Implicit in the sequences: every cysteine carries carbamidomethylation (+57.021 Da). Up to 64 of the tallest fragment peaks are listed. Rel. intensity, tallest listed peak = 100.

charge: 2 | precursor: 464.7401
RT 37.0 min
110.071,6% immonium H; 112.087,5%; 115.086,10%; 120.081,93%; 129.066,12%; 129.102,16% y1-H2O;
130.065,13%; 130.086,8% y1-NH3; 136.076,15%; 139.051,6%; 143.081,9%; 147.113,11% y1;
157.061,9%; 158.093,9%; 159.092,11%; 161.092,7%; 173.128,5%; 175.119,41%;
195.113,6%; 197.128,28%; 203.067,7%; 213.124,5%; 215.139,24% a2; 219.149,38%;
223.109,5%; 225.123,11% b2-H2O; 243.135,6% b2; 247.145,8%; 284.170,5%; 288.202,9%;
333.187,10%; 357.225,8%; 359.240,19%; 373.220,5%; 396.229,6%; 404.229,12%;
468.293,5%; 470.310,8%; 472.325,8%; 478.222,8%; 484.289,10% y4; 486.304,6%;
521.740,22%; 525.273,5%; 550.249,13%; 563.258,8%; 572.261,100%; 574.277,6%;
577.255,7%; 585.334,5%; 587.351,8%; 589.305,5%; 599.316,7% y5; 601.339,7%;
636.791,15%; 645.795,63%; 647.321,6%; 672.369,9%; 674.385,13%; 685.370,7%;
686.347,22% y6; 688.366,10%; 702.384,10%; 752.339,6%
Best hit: ELSDLHSK
Posterior probability: 0.90
Runners-up: nothing close
Mods: none
Molecular formula: C39H65N11O15
Error: -0.6 ppm
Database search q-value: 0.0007
Source protein: Envoplakin (EVPL, Q92817)
Location: 1172-1179
Taxon: Homo sapiens
Observed mass: 927.466 Da

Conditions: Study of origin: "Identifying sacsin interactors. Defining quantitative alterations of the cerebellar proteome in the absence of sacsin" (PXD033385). Organisms in this study: Homo sapiens and Mus musculus. Experimental condition: strain: C57BL/6; material: cerebellum; genotype: Sacs knockout; extract: whole tissue lysate (8 M urea); method: Orbitrap Exploris 480. The proteins had been digested by trypsin. Fragment ions were generated by HCD.